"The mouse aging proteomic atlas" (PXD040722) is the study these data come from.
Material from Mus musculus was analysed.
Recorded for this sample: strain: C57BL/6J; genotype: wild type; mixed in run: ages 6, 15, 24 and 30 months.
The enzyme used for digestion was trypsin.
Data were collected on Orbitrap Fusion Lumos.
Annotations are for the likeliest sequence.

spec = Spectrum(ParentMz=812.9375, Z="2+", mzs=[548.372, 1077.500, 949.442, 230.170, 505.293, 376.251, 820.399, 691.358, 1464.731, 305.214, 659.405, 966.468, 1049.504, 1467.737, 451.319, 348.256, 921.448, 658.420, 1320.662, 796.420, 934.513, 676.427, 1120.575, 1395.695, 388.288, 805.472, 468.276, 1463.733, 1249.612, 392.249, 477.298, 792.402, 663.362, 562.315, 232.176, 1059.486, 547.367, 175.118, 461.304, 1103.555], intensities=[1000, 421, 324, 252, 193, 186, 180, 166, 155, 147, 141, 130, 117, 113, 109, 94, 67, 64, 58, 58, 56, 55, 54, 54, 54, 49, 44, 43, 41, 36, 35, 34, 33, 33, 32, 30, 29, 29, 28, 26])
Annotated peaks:
* 548.372 = y2
* 1077.500 = b7
* 949.442 = b6
* 505.293 = b2
* 376.251 = b1
* 820.399 = b5
* 691.358 = b4
* 305.214 = tag ion
* 659.405 = y3-NH3
* 1049.504 = a7
* 451.319 = y1
* 348.256 = a1
* 921.448 = a6
* 658.420 = y3-H2O
* 934.513 = y5
* 676.427 = y3
* 1120.575 = y7
* 805.472 = y4
* 1249.612 = y8
* 477.298 = a2
* 792.402 = a5
* 663.362 = a4
* 562.315 = b3
* 1059.486 = b7-H2O
* 1103.555 = y7-NH3
First choice: (+304.21)-AEGEEEQPK(+304.21)
Match confidence: secure
Mods: a TMTpro tag on the N-terminus and a TMTpro tag on K9
Formula: C57[13C]14H115N13[15N]4O25
Theoretical neutral mass: 1623.8601 Da
Source protein: Protein XRP2 (Rp2, Q9EPK2)
Protein's organism: Mus musculus
Residues whose order the peaks leave open: none